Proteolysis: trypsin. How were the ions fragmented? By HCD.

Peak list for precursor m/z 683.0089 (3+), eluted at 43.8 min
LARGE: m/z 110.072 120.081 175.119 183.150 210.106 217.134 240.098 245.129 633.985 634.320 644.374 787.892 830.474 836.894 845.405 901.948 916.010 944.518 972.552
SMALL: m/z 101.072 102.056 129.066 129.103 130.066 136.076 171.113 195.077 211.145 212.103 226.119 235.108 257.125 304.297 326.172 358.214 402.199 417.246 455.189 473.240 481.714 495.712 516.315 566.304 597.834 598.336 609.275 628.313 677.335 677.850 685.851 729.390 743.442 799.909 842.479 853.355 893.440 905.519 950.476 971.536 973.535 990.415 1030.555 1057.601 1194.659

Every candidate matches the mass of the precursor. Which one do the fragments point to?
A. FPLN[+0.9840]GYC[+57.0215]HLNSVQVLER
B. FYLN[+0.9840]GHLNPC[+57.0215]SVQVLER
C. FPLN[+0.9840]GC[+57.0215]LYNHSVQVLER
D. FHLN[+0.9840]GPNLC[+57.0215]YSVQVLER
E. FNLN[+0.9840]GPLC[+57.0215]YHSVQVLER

A fits best. b and y ions that find a matching peak: 22 for A, 8 for B, 14 for C, 9 for D and 10 for E.

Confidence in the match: 99%
Ion assignments:
ion	m/z
y14^2	845.405
y16^3 M+1	634.320
y15^2	901.948
imm(F)	120.081
y16^3	633.985
y8	944.518
a2	217.134
imm(H)	110.072
y13^2	787.892
b2	245.129
internal PL-28	183.150
y5	644.374
y14-17^2	836.894
y7	830.474
y1	175.119
y16^2	950.476
imm(Y)	136.076
internal PL	211.145
b4	473.240
y9	1057.601
y4	516.315
y3	417.246
y15-17^2	893.440
y11^2	677.850
b3	358.214
b8^2	495.712
precursor-17^3	677.335
internal PLN[+0.9840]	326.172
b8	990.415
imm(Q)	101.072
y10^2 M+1	598.336
y10	1194.659
imm(E)	102.056
y6	743.442
b10^2	609.275
y10^2	597.834
b7	853.355